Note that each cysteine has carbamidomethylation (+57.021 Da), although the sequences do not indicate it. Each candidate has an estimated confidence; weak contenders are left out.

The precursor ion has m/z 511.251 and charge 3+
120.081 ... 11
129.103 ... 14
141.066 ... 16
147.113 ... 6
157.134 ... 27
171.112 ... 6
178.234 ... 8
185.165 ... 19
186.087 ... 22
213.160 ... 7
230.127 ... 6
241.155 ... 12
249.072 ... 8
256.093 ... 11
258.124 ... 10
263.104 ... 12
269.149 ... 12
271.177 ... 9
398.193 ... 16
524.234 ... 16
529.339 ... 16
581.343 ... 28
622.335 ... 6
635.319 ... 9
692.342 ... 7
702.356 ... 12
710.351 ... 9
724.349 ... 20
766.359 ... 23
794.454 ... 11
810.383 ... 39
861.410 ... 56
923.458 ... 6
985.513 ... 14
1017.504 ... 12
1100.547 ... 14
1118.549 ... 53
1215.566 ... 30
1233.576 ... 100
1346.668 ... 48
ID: GGAIDTGVHSIKFDD
Probability correct: 99%
Matched intensity: 53%; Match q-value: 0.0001; Protein match: Nucleolar protein dao-5 isoform X2 (LOC113495465, A0A7E5VNX2); Position in protein: 603-617; Precursor neutral mass: 1530.731 Da
Explained peaks: F immonium (120.081), b3 (186.087), y2 (249.072), internal FD (263.104), y4 (524.234), y6 (724.349), y7 (861.410), y9 (1017.504), y10-H2O (1100.547), y10 (1118.549), y11-H2O (1215.566), y11 (1233.576), y12 (1346.668)

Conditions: Organisms in this study: Spodoptera frugiperda and Trichoplusia ni. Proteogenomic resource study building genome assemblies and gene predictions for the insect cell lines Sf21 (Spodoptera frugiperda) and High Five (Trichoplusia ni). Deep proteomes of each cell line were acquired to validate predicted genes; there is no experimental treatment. Sample details: strain: High Five; material: cells; extract: tryptic peptides, high pH reversed-phase prefractionated; method: MaxQuant Andromeda peak list, HCD FTMS. The enzyme used for digestion was trypsin. Processing: isotope clusters collapsed and converted to charge 1; other peaks left as measured.